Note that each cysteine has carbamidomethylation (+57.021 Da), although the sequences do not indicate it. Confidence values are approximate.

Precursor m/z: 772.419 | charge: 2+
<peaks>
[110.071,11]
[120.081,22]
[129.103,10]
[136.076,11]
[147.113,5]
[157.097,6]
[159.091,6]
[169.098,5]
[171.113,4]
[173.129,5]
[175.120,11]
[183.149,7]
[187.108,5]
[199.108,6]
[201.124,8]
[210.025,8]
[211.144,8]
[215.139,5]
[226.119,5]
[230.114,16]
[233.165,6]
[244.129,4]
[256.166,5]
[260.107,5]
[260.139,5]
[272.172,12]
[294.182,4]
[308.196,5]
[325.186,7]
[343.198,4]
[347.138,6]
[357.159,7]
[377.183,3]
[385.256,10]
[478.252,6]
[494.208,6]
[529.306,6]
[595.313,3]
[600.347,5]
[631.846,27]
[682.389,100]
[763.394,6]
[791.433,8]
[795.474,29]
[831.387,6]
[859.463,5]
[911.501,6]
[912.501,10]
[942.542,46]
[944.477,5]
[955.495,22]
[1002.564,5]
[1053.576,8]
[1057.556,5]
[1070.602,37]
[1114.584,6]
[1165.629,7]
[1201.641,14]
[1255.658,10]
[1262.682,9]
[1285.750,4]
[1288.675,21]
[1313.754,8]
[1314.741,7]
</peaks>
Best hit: VGVSMQFIPAEIPR, confident, 99%
Mods: none; Formula: C70H114N18O19S; Species: Homo sapiens; Precursor neutral mass: 1542.823 Da
Matched peaks:
<peaks>
[110.071,11] = n/a
[120.081,22] = imm. F
[129.103,10] = a2
[136.076,11] = n/a
[147.113,5] = n/a
[157.097,6] = b2
[159.091,6] = n/a
[169.098,5] = int PA
[171.113,4] = n/a
[173.129,5] = n/a
[175.120,11] = y1
[183.149,7] = int IP-CO
[187.108,5] = int VS
[199.108,6] = n/a
[201.124,8] = n/a
[210.025,8] = n/a
[211.144,8] = int IP
[215.139,5] = n/a
[226.119,5] = int GVS-H2O
[230.114,16] = n/a
[233.165,6] = n/a
[244.129,4] = int GVS
[256.166,5] = b3
[260.107,5] = int MQ
[260.139,5] = n/a
[272.172,12] = y2
[294.182,4] = n/a
[308.196,5] = n/a
[325.186,7] = b4-H2O
[343.198,4] = b4
[347.138,6] = int SMQ
[357.159,7] = n/a
[377.183,3] = n/a
[385.256,10] = y3
[478.252,6] = n/a
[494.208,6] = int SMQF
[529.306,6] = n/a
[595.313,3] = n/a
[600.347,5] = n/a
[631.846,27] = n/a
[682.389,100] = y6
[763.394,6] = n/a
[791.433,8] = n/a
[795.474,29] = y7
[831.387,6] = n/a
[859.463,5] = n/a
[911.501,6] = n/a
[912.501,10] = n/a
[942.542,46] = y8
[944.477,5] = n/a
[955.495,22] = n/a
[1002.564,5] = n/a
[1053.576,8] = y9-NH3
[1057.556,5] = n/a
[1070.602,37] = y9
[1114.584,6] = n/a
[1165.629,7] = n/a
[1201.641,14] = y10
[1255.658,10] = n/a
[1262.682,9] = n/a
[1285.750,4] = n/a
[1288.675,21] = y11
[1313.754,8] = n/a
[1314.741,7] = n/a
</peaks>

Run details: The sample was sourced from Homo sapiens. Experimental condition: material: lung tissue; clinical group: lung adenocarcinoma tumor; method: nanoLC-MS/MS, Q Exactive Plus, data-dependent, label-free. Ions fragmented via HCD.